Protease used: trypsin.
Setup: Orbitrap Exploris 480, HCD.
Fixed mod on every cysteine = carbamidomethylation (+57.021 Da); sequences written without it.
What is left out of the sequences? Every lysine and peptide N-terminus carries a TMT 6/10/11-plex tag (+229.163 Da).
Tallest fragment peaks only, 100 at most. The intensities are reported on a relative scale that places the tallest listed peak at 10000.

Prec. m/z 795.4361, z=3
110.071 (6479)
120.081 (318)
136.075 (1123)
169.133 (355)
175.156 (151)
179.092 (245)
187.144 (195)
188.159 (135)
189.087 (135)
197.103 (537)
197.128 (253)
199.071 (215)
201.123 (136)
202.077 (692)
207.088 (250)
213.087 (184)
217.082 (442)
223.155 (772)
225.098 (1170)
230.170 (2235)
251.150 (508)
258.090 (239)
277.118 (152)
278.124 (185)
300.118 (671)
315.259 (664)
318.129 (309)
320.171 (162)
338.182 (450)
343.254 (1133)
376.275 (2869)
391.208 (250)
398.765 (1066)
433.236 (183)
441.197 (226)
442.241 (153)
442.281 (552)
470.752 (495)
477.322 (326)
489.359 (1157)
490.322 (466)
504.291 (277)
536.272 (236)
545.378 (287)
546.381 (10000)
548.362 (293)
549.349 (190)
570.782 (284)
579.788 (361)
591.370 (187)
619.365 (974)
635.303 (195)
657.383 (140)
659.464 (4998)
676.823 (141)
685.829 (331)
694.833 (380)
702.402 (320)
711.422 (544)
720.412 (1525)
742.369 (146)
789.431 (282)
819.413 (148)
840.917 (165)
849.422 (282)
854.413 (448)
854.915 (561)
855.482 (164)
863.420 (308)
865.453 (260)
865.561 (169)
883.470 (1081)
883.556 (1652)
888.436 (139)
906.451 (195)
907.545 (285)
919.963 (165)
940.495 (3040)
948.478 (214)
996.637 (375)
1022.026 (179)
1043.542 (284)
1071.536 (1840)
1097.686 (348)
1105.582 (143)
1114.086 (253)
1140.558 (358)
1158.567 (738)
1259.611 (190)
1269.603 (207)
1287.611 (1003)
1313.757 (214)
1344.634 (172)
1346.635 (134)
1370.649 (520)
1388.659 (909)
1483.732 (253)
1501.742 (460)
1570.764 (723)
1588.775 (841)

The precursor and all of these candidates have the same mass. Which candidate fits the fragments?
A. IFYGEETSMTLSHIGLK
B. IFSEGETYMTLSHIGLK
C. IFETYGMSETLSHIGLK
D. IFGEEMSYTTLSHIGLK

IFETYGMSETLSHIGLK, listed as C.

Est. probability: 0.99
Interpreted peaks:
376.275 → y1+
489.359 → y2+
546.381 → y3+
659.464 → y4+
398.765 → y5++
883.556 → y6+
442.281 → y6++
996.637 → y7+
1097.686 → y8+
549.349 → y8++
1313.757 → y10+
657.383 → y10++
343.254 → b1+
490.322 → b2+
619.365 → b3+
720.412 → b4+
883.470 → b5+
940.495 → b6+
1071.536 → b7+
1158.567 → b8+
1287.611 → b9+
1388.659 → b10+
1501.742 → b11+
1588.775 → b12+
863.420 → b13++
919.963 → b14++
948.478 → b15++
702.402 → b4-H2O+
1140.558 → b8-H2O+
1269.603 → b9-H2O+
1370.649 → b10-H2O+
1483.732 → b11-H2O+
1570.764 → b12-H2O+
854.413 → b13-H2O++
315.259 → a1+
591.370 → a3+
855.482 → a5+
1043.542 → a7+
1259.611 → a9+
789.431 → precursor-H2O+++
189.087 → int(SE-CO)
197.103 → int(SH-CO)
199.071 → int(SE-H2O)
201.123 → int(LS)
207.088 → int(SH-H2O)
217.082 → int(SE)
223.155 → int(HI-CO)
225.098 → int(SH)
251.150 → int(HI)
277.118 → int(FE)
300.118 → int(SET-H2O)
318.129 → int(SET)
320.171 → int(LSH-H2O)
338.182 → int(LSH)
110.071 → imm H
120.081 → imm F
136.075 → imm Y
230.170 → intact tag
854.915 → b13-H2O++ iso1